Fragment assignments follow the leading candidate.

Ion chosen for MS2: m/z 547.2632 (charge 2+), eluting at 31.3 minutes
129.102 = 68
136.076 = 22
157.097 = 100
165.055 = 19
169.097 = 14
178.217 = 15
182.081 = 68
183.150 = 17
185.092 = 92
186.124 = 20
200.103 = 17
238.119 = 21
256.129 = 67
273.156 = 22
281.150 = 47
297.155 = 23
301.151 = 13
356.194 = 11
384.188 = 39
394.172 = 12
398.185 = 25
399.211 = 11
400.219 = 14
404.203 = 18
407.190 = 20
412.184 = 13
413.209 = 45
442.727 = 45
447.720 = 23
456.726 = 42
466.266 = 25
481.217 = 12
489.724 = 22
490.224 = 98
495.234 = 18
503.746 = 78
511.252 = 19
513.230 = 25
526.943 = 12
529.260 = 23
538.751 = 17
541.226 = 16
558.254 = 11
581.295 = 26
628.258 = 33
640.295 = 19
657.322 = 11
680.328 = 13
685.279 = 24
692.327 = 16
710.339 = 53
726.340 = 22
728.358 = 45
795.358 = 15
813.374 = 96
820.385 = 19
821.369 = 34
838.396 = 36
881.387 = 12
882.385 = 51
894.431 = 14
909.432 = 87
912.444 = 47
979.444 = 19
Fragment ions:
* 136.076 = imm Y
* 157.097 = a2
* 169.097 = internal PA
* 182.081 = y1
* 185.092 = b2
* 186.124 = internal GK
* 200.103 = internal AQ
* 238.119 = b3-H2O
* 256.129 = b3
* 281.150 = y2
* 297.155 = internal PAQ
* 301.151 = internal DGK
* 356.194 = a4
* 384.188 = b4
* 398.185 = b8-H2O++
* 400.219 = internal DGKV
* 407.190 = b8++
* 447.720 = b9-H2O++
* 456.726 = b9++
* 466.266 = y4
* 495.234 = y9-NH3++
* 503.746 = y9++
* 513.230 = b5
* 538.751 = p-NH3++
* 541.226 = internal PAQED
* 581.295 = y5
* 628.258 = b6
* 685.279 = b7
* 692.327 = y6-H2O
* 710.339 = y6
* 795.358 = b8-H2O
* 813.374 = b8
* 820.385 = y7-H2O
* 821.369 = y7-NH3
* 838.396 = y7
* 894.431 = b9-H2O
* 909.432 = y8
* 912.444 = b9
First choice: SPAQEDGKVY 99%
Backbone bonds with an ion: 9 of 9
Source protein: Hematopoietic cell signal transducer (HCST, Q9UBK5)
Location: 77-86
Taxon: Homo sapiens

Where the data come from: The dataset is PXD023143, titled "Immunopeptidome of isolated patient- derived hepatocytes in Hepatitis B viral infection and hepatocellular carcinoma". Source species: Homo sapiens. A protease was not used on the sample before the peptides were measured. Peptides were fragmented with HCD and the spectra were recorded on Orbitrap Fusion Lumos.